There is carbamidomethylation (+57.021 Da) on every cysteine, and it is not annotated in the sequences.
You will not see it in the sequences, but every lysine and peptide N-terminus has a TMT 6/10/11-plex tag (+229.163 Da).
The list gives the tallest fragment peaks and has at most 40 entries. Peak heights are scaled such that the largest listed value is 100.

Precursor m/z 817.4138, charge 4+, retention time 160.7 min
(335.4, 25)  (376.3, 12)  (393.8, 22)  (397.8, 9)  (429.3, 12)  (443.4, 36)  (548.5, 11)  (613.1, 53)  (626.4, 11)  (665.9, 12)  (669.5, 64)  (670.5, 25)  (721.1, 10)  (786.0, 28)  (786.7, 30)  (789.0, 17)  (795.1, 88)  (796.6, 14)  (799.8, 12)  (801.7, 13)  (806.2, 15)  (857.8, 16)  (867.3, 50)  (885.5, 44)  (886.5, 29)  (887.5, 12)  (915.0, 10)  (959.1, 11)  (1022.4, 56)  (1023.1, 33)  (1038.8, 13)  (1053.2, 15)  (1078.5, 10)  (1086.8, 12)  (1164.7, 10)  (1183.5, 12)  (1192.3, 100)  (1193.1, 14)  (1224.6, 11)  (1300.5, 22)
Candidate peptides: {"CVHCVPLEPFDEDYLN(+0.98)HLEPPVK": 0.25, "something else": 0.75}
Fragment matches:
(335.4, 25)(y4++)  (376.3, 12)(y1)  (393.8, 22)(b4++)  (397.8, 9)(n/a)  (429.3, 12)(n/a)  (443.4, 36)(b5++)  (548.5, 11)(b7++)  (613.1, 53)(b8++)  (626.4, 11)(b3)  (665.9, 12)(n/a)  (669.5, 64)(y4)  (670.5, 25)(y4 isotope)  (721.1, 10)(n/a)  (786.0, 28)(n/a)  (786.7, 30)(n/a)  (789.0, 17)(n/a)  (795.1, 88)(y18+++)  (796.6, 14)(n/a)  (799.8, 12)(n/a)  (801.7, 13)(n/a)  (806.2, 15)(n/a)  (857.8, 16)(n/a)  (867.3, 50)(n/a)  (885.5, 44)(b5)  (886.5, 29)(b5 isotope)  (887.5, 12)(n/a)  (915.0, 10)(n/a)  (959.1, 11)(n/a)  (1022.4, 56)(y15++)  (1023.1, 33)(n/a)  (1038.8, 13)(n/a)  (1053.2, 15)(n/a)  (1078.5, 10)(n/a)  (1086.8, 12)(y16++)  (1164.7, 10)(n/a)  (1183.5, 12)(n/a)  (1192.3, 100)(n/a)  (1193.1, 14)(n/a)  (1224.6, 11)(b8)  (1300.5, 22)(n/a)

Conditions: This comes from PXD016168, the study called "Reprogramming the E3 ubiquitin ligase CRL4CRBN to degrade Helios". The sample under study is from Homo sapiens. Sample conditions: run type: fraction series; strain: Jurkat; material: cells; health: T-cell acute lymphoblastic leukemia cell line; time: 4 hours; tmt channels: vehicle (DMSO) x3, ALV1 1 µM, ALV2 1 µM; fraction: 11. Digestion: trypsin. Instrument: Orbitrap Fusion Lumos, CID. Fragment tolerance: 0.5 m/z.